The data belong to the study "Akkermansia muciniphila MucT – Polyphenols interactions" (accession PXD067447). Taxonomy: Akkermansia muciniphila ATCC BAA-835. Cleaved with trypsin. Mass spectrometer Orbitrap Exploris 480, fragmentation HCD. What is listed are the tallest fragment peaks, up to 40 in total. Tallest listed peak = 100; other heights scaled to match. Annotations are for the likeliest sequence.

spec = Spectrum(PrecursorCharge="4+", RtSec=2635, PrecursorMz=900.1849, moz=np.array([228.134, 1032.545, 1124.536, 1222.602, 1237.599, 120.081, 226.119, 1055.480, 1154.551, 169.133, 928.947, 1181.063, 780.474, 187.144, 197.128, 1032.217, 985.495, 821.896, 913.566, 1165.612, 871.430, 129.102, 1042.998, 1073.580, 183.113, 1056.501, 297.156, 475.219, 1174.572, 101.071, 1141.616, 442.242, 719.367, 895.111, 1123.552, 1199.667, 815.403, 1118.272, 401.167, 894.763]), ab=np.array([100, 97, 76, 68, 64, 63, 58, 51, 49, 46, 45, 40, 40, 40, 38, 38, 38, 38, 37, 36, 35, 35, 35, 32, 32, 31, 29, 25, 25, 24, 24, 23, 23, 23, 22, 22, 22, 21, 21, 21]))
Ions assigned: 821.896: y14++; 985.495: y17++; 1042.998: y18++; 1124.536: y19++; 1222.602: y21++; 815.403: y21+++; 1055.480: b9+; 1154.551: b10+; 871.430: b15++; 928.947: b16++; 1056.501: b19-H2O++; 401.167: int GEDV; 475.219: int PVYD; 120.081: imm F
Suggested sequence: LIHENFGEDVPVYDLDVSSDESVNAFFERVR
Match probability: 90%
Next best: -
Mods: none; Molecular formula: C160H237N41O54; Theoretical neutral mass: 3596.7060 Da; Error: +1.3 ppm; Matched intensity: 38%; Cleavages seen: 8 of 30; Stretches of unproven order: L1-D9, P11-V12, S18-R31